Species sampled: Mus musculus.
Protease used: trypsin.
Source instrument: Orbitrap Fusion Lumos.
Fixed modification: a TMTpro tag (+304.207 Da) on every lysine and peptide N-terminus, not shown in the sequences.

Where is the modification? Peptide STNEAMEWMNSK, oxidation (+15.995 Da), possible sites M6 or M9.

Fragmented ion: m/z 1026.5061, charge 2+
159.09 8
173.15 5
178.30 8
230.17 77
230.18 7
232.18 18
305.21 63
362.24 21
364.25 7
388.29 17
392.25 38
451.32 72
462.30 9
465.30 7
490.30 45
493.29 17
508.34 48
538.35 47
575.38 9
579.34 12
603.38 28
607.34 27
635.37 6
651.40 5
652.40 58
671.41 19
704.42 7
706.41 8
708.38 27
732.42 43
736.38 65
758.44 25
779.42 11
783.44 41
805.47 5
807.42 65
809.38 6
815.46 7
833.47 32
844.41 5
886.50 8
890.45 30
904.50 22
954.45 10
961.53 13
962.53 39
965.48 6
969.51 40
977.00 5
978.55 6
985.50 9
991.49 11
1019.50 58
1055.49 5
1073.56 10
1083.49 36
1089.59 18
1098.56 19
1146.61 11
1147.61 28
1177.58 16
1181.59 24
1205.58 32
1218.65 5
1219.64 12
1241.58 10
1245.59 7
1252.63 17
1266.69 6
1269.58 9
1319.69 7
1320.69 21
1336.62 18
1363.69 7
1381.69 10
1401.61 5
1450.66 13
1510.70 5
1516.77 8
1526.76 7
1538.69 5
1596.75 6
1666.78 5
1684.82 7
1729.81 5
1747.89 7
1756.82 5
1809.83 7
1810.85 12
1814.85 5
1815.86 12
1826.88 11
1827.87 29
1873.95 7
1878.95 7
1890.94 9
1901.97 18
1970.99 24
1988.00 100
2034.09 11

The peptide is STNEAM(ox)EWMNSK; the site is M6. Modification at M6 explains y4 at 783.44, y5 at 969.51 and b7 at 1083.49; modification at M9 does not.

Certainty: almost certain
Peaks accounted for:
mz,ion
451.32,y1
538.35,y2
652.40,y3
783.44,y4
969.51,y5
1098.56,y6
1245.59,y7
392.25,b1
493.29,b2
607.34,b3
736.38,b4
807.42,b5
954.45,b6
1083.49,b7
1269.58,b8
635.37,y3-17
1181.59,y7-64
1252.63,y8-64
890.45,b6-64
1019.50,b7-64
1205.58,b8-64
1336.62,b9-64
1450.66,b10-64
364.25,a1
465.30,a2
579.34,a3
708.38,a4
779.42,a5
1241.58,a8
159.09,imm. W
305.21,cleaved tag